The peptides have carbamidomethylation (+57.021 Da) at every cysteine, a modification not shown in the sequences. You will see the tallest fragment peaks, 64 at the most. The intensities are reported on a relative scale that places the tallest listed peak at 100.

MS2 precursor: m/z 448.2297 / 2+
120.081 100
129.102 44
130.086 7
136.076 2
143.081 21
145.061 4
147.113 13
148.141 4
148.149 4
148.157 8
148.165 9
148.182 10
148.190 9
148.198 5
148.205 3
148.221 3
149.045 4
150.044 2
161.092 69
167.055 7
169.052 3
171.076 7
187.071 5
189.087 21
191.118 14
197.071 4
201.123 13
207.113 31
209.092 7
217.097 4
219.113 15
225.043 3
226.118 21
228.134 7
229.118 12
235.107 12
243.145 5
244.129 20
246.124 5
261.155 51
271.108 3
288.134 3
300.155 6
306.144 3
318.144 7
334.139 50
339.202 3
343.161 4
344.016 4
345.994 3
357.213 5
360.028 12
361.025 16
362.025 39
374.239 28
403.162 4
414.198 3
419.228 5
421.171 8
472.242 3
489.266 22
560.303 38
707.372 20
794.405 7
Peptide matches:
#1 TSFADLNK [0.99]
PTMs: none; Formula: C39H62N10O14; Precursor mass error: +0.2 ppm; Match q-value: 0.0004; Measured neutral mass: 894.445 Da; Order not fixed by the main ion series: none
Peak identities:
- 120.08: imm F
- 161.09: a(2)
- 261.16: y(2)
- 334.14: FAD internal
- 129.10: y(1)-18
- 560.30: y(5)
- 207.11: SF-28 internal
- 374.24: y(3)
- 489.27: y(4)
- 189.09: b(2)
- 707.37: y(6)
- 244.13: y(2)-17
- 219.11: FA internal
- 191.12: FA-28 internal
- 201.12: DL-28 internal
- 147.11: y(1)
- 235.11: SF internal
- 229.12: DL internal
- 421.17: SFAD internal
- 171.08: b(2)-18
- 794.41: y(7)
- 228.13: LN internal
- 318.14: b(3)-18
- 130.09: y(1)-17
- 300.16: ADL internal
- 243.15: y(2)-18
- 187.07: AD internal
- 357.21: y(3)-17
- 343.16: DLN internal
- 217.10: SF-18 internal
- 306.14: SFA internal
- 472.24: y(4)-17
- 288.13: SFA-18 internal
- 414.20: ADLN internal

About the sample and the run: The enzyme used for digestion was trypsin. MS/MS acquired on Orbitrap Fusion.